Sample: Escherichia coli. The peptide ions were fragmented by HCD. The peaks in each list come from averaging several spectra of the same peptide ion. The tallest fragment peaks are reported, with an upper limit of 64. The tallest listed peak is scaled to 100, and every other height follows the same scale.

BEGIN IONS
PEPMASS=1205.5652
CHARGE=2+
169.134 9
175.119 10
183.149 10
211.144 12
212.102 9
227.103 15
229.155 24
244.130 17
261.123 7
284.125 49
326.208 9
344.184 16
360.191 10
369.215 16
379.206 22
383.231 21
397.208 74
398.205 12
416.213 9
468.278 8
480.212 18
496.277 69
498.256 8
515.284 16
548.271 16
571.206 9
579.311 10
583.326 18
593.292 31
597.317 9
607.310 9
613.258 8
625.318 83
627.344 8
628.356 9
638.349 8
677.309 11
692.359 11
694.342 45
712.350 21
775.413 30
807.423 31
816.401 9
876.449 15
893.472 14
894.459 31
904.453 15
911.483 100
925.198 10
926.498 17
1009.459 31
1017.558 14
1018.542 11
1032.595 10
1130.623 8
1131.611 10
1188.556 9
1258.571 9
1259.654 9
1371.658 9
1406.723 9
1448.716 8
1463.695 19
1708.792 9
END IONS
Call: QDQTDIEM(carb)FELLEPIADGFR
How sure: 90%
Modifications: carbamylation on M8; Residues the ladder does not order: Q1-M8, P14-D17, G18-F19
Fragment annotation: {"175.12": "y1", "379.21": "y3", "571.21": "b5-NH3", "775.41": "y7", "904.45": "y8", "1017.56": "y9", "1130.62": "y10", "1131.61": "y10 13C", "1259.65": "y11", "1406.72": "y12"}